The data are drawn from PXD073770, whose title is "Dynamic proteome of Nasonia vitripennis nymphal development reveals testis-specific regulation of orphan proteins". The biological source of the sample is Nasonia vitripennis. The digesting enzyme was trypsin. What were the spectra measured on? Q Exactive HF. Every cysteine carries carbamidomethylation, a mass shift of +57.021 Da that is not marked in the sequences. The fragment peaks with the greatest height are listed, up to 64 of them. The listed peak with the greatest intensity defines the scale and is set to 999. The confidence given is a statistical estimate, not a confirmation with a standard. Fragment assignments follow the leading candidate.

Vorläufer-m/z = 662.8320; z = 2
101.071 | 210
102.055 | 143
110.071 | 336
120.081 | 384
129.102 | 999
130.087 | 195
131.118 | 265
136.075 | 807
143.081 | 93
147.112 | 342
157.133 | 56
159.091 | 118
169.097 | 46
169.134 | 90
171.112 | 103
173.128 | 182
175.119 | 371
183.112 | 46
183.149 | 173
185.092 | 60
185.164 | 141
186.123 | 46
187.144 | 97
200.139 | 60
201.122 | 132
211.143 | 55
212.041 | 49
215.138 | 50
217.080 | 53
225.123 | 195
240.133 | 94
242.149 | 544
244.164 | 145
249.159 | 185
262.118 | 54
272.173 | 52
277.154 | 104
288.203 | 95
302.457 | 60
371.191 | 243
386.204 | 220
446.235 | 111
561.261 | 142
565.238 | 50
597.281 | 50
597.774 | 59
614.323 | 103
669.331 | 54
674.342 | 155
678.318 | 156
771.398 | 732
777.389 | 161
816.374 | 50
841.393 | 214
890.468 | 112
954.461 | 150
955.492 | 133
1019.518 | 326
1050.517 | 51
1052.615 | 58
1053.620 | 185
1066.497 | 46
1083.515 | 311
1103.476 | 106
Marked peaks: 175.119 -> y1 +R; 565.238 -> y4 +M(ox)NE; 678.318 -> y5 +L; 841.393 -> y6 +Y; 954.461 -> y7 +L; 1083.515 -> y8 +E; 242.149 -> b2 +LQ; 371.191 -> b3 +E; 614.323 -> y5-CH4SO; 777.389 -> y6-CH4SO; 890.468 -> y7-CH4SO; 1019.518 -> y8-CH4SO; 1066.497 -> y8-NH3; 597.281 -> y9-H2O++; 597.774 -> y9-NH3++; 225.123 -> b2-NH3; 101.071 -> immonium Q; 102.055 -> immonium E; 136.075 -> immonium Y
Call: LQELYLM(ox)NER (0.99)
Elemental formula: C57H93N15O19S; Precursor mass error: +0.1 ppm; Backbone bonds with an ion: 6 of 9; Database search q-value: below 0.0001; Observed mass: 1323.649 Da